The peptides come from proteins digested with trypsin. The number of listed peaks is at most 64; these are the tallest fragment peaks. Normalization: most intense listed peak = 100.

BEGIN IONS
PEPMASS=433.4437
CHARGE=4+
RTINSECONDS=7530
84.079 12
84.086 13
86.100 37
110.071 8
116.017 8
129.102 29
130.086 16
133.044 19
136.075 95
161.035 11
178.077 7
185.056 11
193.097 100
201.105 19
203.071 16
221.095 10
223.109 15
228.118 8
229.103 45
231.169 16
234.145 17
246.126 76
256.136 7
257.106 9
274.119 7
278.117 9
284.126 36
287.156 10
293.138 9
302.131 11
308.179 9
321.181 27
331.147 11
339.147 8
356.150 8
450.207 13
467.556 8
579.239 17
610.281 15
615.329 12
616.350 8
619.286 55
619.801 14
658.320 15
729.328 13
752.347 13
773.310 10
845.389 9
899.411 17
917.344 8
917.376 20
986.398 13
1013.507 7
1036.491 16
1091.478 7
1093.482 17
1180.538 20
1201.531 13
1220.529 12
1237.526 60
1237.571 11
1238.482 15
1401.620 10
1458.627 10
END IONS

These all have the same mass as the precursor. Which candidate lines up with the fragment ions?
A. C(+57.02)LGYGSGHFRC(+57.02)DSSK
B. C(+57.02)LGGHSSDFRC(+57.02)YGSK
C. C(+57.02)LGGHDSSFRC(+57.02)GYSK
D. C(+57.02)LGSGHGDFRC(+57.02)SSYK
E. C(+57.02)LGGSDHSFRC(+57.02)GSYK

Selected: A, C(+57.02)LGYGSGHFRC(+57.02)DSSK.

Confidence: near certain
Assigned peaks:
m/z 234.15: y2
m/z 321.18: y3
m/z 752.35: y6
m/z 899.41: y7
m/z 450.21: y7(2+)
m/z 1036.49: y8
m/z 1093.48: y9
m/z 1180.54: y10
m/z 1237.53: y11
m/z 619.29: y11(2+)
m/z 467.56: y12(3+)
m/z 729.33: y13(2+)
m/z 274.12: b2
m/z 331.15: b3
m/z 129.10: y1-18
m/z 130.09: y1-17
m/z 1220.53: y11-17
m/z 610.28: y11-18(2+)
m/z 133.04: a1
m/z 246.13: a2
m/z 185.06: internal DS-18
m/z 193.10: internal GY-28
m/z 203.07: internal DS
m/z 221.10: internal GY
m/z 278.12: internal GYG
m/z 339.15: internal GSGH
m/z 579.24: internal FRC(+57.02)D
m/z 86.10: immonium L/I
m/z 110.07: immonium H
m/z 136.08: immonium Y